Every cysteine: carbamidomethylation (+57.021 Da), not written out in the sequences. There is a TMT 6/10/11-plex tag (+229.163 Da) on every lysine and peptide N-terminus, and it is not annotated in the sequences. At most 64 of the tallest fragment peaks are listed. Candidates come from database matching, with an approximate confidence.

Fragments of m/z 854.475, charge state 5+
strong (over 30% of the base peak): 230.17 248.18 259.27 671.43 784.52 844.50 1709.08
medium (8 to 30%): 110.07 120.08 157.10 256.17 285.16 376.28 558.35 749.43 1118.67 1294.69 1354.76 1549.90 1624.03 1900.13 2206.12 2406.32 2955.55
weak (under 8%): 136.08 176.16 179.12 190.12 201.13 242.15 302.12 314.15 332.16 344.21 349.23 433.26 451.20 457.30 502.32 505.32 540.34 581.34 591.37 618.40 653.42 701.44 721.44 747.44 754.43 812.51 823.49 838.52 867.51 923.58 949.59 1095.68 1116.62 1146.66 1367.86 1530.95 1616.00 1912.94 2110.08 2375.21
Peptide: NITILPFSAENIKPGM[Oxidation]TVIAGNAFPDTHPEIEK
Posterior probability: 0.90
PTMs: oxidation on M16
Explained intensity: 41%
Species: Bacillus subtilis
Measured neutral mass: 4267.339 Da
Explained peaks: y5 = 844.50 | whole tag = 230.17 | b5 = 784.52 | b4 = 671.43 | y1 = 376.28 | y9 = 1294.69 | b3 = 558.35 | b13 = 1900.13 | H immonium = 110.07 | F immonium = 120.08 | y3 = 618.40 | y2 = 505.32 | b2 = 457.30 | int. PFS-H2O = 314.15 | b3-H2O = 540.34 | b4-H2O = 653.42 | y4 = 747.44 | int. PFS = 332.16 | int. IAG = 242.15 | b1 = 344.21 | int. PGM[Oxidation] = 302.12 | int. PDTH = 451.20

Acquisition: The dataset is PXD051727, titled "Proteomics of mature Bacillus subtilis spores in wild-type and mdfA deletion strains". Derived from Bacillus subtilis PY79. Protease: trypsin. Acquisition instrument: Orbitrap Fusion.